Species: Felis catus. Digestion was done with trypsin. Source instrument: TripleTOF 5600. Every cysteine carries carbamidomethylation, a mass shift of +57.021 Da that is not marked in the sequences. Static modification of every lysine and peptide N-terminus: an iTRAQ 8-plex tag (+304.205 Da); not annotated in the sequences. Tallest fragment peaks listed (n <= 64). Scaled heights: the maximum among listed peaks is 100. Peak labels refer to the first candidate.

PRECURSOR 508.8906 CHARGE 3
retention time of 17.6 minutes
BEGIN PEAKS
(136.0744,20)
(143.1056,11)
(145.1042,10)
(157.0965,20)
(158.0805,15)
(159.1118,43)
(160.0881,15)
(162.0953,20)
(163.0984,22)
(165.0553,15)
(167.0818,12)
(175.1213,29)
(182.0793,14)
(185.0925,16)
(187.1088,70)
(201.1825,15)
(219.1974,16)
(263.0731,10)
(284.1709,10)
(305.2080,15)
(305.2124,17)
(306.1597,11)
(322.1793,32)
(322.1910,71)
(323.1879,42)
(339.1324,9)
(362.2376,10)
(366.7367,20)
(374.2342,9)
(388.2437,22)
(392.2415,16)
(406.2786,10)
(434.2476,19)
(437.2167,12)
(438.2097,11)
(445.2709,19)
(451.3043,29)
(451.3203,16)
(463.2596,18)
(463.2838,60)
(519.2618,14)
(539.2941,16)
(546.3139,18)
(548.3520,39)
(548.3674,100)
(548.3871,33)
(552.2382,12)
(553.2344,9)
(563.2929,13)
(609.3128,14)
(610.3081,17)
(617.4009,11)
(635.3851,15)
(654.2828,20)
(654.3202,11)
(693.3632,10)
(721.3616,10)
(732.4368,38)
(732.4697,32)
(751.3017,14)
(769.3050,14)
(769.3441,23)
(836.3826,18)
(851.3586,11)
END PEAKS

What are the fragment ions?
175.1213 = y1, 322.1910 = y2, 437.2167 = y3, 552.2382 = y4, 463.2838 = b2, 610.3081 = b3, 751.3017 = y6-NH3, 851.3586 = y7-CH4SO, 445.2709 = b2-H2O, 305.2124 = whole tag

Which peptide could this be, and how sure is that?
#1 TGM(+15.99)M(+15.99)DTDDFR (confidence 0.99)

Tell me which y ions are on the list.
y1, y2, y3 and y4.

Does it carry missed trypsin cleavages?
Missed cleavages: none.

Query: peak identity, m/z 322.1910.
The peak at m/z 322.1910 is y2: the last 2 residues (FR), charge 1+.